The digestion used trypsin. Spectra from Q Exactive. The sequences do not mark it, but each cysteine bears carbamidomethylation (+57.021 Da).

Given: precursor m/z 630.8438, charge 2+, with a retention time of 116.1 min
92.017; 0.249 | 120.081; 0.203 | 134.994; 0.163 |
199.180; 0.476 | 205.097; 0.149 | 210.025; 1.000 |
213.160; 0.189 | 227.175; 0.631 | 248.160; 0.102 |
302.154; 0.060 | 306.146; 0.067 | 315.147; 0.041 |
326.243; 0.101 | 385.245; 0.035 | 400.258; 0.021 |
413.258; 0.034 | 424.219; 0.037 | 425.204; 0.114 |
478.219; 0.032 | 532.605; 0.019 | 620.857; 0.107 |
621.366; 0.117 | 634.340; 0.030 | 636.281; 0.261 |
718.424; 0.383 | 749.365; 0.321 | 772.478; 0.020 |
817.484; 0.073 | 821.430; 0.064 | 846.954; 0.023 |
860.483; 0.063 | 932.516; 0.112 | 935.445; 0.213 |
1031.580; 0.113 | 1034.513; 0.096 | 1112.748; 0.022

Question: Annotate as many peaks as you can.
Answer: 199.180 is a2, 227.175 is b2, 248.160 is y2, 326.243 is b3, 636.281 is y6, 749.365 is y7, 935.445 is y8, 1034.513 is y9

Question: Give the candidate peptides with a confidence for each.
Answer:
* LLVWLSADDTK (99%)

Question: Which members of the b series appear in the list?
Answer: b2 and b3.

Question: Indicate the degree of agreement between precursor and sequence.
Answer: Theoretical m/z 630.8454; mass error -2.5 ppm.

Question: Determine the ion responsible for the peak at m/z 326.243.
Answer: m/z 326.243: b3, the first 3 residues (LLV), charge 1+.

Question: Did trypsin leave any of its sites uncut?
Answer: None present.